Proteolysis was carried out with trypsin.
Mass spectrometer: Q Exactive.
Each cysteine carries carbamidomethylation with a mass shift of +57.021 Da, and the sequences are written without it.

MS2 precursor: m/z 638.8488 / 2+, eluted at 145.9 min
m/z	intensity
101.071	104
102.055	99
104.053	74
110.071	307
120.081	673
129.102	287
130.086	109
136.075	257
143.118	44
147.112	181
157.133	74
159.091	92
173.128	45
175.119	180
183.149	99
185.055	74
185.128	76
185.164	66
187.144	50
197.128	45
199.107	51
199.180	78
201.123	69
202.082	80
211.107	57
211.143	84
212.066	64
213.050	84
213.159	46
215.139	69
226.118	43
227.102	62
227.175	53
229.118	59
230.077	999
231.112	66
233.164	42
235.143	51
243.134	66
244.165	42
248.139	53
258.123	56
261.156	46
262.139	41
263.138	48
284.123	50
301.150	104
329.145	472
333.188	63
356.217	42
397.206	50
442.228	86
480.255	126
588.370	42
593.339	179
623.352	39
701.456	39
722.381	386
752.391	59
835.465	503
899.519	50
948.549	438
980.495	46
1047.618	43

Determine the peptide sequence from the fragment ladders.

The precursor sits at m/z 638.8488 with charge 2+, so the neutral mass is 1275.683 Da.

y series, C-terminal residue first, counted from water plus a proton (19.018):
y1 175.119: +156.101 = R
y3 333.188: +158.069 = a gap that may be A + S, or G + T (this step gives no order)
y4 480.255: +147.067 = F
y5 593.339: +113.084 = L/I
y6 722.381: +129.042 = E
y7 835.465: +113.084 = L/I
y8 948.549: +113.084 = L/I
y9 1047.618: +99.069 = V
From the last y ion to the whole peptide (MH+): 229.07 = a gap that may be D + N (this step gives no order)

Start at 1.007 (a proton) and follow the b series from the N-terminus:
b2 230.077: +229.070 = a gap that may be D + N (this step gives no order)
b3 329.145: +99.068 = V
b4 442.228: +113.083 = L/I

Combined: <229.070>VLLELF<158.069>R. These steps give only the mass of each gap. L = Leu or Ile.

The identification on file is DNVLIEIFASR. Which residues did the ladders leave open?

229.070 Da is DN, whose residues add up to 229.070.
158.069 Da is AS, whose residues add up to 158.069.
Total: 1275.682 Da calculated, 1275.683 Da from the precursor.

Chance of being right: 99%
Peak annotations:
102.055 E immonium
120.081 F immonium
175.119 y(1)
185.164 VL-CO internal
199.180 LI-CO internal
202.082 a(2)
212.066 b(2)-H2O
213.050 b(2)-NH3
213.159 VL internal
215.139 IE-CO internal
227.175 LI internal
230.077 b(2)
243.134 IE internal
301.150 a(3)
329.145 b(3)
333.188 y(3)
356.217 LIE internal
442.228 b(4)
480.255 y(4)
593.339 y(5)
722.381 y(6)
835.465 y(7)
948.549 y(8)
1047.618 y(9)